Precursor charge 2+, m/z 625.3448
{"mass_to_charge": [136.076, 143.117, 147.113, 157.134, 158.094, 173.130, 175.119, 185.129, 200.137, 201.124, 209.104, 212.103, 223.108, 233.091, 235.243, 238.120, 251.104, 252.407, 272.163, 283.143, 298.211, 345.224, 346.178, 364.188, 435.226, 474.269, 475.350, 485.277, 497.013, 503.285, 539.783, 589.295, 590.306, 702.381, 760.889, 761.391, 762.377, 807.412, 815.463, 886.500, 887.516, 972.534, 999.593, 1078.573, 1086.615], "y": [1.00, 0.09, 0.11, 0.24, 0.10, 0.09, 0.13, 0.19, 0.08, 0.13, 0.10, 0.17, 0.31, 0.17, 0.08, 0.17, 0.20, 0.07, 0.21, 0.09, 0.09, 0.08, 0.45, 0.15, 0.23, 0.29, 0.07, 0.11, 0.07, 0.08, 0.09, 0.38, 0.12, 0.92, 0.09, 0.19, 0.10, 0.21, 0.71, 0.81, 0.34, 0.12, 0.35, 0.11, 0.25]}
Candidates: {"YSLAILDELGR": "99%"}
Molecular formula: C56H92N14O18
Precursor error: +2.9 ppm
Explained intensity: 74%
Backbone bonds with an ion: 9 of 10
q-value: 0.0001
Order not fixed by the main ion series: L9-G10
Fragment matches:
- y1, 175.12
- y3, 345.22
- y4, 474.27
- y5, 589.30
- y6, 702.38
- y7, 815.46
- y8, 886.50
- y9, 999.59
- y10, 1086.62
- b2, 251.10
- b3, 364.19
- b4, 435.23
- y1-17, 158.09
- b2-18, 233.09
- b3-18, 346.18
- a2, 223.11
- int LA-28, 157.13
- int SL-28, 173.13
- int LA, 185.13
- int SL, 201.12
- int SLA, 272.16
- int LAI, 298.21
- imm(Y), 136.08

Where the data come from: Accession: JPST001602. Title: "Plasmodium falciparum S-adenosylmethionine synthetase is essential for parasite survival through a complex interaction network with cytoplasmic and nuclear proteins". Proteins were subjected to digestion with trypsin. MS/MS fragmentation: HCD.